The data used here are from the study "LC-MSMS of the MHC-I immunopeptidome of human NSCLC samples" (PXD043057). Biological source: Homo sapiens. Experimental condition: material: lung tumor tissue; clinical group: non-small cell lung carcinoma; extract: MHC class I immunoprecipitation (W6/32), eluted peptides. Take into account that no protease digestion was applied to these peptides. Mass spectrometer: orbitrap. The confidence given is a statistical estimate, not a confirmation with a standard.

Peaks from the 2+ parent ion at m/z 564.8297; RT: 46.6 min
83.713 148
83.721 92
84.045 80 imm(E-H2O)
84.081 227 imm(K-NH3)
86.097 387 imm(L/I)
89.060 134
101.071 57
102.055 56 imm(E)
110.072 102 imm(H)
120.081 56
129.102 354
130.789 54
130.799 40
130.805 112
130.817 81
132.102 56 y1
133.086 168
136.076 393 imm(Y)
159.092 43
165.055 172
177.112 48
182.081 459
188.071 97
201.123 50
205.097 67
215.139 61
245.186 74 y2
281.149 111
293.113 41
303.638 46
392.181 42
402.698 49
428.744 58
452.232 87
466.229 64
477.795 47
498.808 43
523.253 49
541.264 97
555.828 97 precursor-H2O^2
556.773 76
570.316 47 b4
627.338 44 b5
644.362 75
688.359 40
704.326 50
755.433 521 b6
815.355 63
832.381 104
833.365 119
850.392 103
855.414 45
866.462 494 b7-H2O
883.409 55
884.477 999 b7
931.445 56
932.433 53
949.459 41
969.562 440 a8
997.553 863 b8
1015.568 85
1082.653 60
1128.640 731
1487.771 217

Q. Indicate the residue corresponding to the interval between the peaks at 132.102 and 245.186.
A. Subtraction gives 113.084, which matches the residue mass of leucine or isoleucine (L/I) (113.084).

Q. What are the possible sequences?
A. HRYLGKEIL, probability 99%

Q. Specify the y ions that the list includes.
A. y1 and y2.

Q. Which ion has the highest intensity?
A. m/z 884.477, ion b7, the first 7 residues (HRYLGKE), charge 1+.

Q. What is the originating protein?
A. Fc receptor-like protein 5 (FCRL5, Q96RD9), residues 59 to 67.

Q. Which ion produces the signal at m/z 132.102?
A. The m/z 132.102 peak is y1, meaning the last residue (L), charge 1+.